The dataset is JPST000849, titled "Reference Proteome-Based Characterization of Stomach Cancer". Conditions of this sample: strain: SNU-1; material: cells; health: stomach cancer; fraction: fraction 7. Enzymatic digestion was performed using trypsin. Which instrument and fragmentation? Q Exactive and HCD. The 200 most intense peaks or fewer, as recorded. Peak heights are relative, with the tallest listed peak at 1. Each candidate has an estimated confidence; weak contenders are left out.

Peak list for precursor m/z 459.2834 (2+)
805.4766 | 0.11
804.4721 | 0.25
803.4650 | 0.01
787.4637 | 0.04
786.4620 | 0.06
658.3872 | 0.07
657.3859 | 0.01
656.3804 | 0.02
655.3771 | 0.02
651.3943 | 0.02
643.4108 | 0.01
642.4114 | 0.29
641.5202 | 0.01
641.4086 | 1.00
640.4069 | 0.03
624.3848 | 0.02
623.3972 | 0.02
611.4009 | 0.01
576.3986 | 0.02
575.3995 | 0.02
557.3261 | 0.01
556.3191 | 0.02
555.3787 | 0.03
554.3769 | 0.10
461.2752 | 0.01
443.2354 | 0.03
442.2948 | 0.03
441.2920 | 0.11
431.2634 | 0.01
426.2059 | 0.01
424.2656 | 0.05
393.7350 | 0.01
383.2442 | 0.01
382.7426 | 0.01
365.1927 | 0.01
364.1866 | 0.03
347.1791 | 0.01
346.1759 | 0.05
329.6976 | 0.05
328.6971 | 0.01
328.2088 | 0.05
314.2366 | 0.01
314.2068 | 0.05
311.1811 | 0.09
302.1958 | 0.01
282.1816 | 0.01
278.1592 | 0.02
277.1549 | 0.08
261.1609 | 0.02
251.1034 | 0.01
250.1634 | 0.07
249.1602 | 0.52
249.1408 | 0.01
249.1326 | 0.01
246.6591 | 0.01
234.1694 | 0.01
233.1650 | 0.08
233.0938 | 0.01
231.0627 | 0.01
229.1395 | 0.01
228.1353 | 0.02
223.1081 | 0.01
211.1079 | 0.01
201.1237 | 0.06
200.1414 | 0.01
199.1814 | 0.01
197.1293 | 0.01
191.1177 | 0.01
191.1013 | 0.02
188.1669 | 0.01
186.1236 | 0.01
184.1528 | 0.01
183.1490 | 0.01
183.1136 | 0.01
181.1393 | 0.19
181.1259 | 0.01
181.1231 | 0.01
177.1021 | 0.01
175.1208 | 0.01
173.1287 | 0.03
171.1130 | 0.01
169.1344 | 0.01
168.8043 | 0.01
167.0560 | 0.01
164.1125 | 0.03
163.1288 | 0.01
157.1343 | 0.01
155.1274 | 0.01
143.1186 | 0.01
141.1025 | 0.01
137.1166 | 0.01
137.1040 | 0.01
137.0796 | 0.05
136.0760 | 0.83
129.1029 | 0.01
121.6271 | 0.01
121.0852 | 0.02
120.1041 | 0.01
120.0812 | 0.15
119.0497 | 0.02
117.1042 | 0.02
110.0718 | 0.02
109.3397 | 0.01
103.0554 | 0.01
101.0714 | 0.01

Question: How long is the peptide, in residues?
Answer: It has 7 residues.

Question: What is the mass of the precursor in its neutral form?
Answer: Mass (neutral) 916.552 Da, computed as (m/z − 1.00728) × 2.

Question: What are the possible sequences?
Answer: LYSLLFR[Label:13C(6)] (almost certain, 99%)

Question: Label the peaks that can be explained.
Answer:
m/z 120.08: F immonium
m/z 121.09: F immonium iso1
m/z 136.08: Y immonium
m/z 137.08: Y immonium iso1
m/z 163.13: y1-18
m/z 164.11: y1-17
m/z 173.13: internal-SL-28
m/z 181.14: y1
m/z 183.11: internal-SL-18
m/z 201.12: internal-SL
m/z 223.11: internal-YS-28
m/z 233.09: internal-YS-18
m/z 233.17: internal-LF-28
m/z 234.17: internal-LF-28 iso1
m/z 249.16: a2
m/z 250.16: a2 iso1
m/z 251.10: internal-YS
m/z 261.16: internal-LF
m/z 277.15: b2
m/z 278.16: b2 iso1
m/z 311.18: y2-17
m/z 314.21: internal-SLL
m/z 328.21: y2
m/z 346.18: b3-18
m/z 347.18: b3-18 iso1
m/z 364.19: b3
m/z 365.19: b3 iso1
m/z 393.74: y6-18(2+)
m/z 424.27: y3-17
m/z 441.29: y3
m/z 442.29: y3 iso1
m/z 461.28: internal-SLLF
m/z 554.38: y4
m/z 555.38: y4 iso1
m/z 623.40: y5-18
m/z 624.38: y5-17
m/z 641.41: y5
m/z 642.41: y5 iso1
m/z 643.41: y5 iso2
m/z 786.46: y6-18
m/z 787.46: y6-18 iso1
m/z 804.47: y6
m/z 805.48: y6 iso1

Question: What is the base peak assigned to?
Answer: The peak at m/z 641.4086 is y5: the last 5 residues (SLLFR), charge 1+.

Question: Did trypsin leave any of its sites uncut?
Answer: Missed sites: 0.

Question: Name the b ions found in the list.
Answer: b2 and b3.

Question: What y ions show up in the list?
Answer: y1, y2, y3, y4, y5 and y6.